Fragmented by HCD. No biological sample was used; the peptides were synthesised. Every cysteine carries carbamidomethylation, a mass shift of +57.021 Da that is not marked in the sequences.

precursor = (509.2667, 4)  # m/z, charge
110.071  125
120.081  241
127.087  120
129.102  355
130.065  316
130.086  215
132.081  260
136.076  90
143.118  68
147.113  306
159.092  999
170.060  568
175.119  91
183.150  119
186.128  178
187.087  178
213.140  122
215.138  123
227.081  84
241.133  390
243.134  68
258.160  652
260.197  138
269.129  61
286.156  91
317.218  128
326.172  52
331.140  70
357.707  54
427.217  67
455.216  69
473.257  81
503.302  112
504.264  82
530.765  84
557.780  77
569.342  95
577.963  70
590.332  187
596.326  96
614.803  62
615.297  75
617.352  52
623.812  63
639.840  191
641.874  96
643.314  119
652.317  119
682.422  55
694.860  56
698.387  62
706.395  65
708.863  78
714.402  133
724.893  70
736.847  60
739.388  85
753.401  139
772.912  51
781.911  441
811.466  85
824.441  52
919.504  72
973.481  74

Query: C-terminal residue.
Lysine, K.

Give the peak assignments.
147.113 y1; 260.197 y2; 317.218 y3; 503.302 y4; 590.332 y5; 243.134 y6^3; 824.441 y7; 596.326 y10^2; 639.840 y11^2; 724.893 y13^2; 753.401 y14^2; 781.911 y15^2; 286.156 b2; 129.102 y1-H2O; 130.086 y1-NH3; 772.912 y15-H2O^2; 258.160 a2; 331.140 int. SWG; 110.071 H immonium; 159.092 W immonium

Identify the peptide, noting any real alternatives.
WVWGGGLSPRNPHSWGIK
Chance of being right: 99%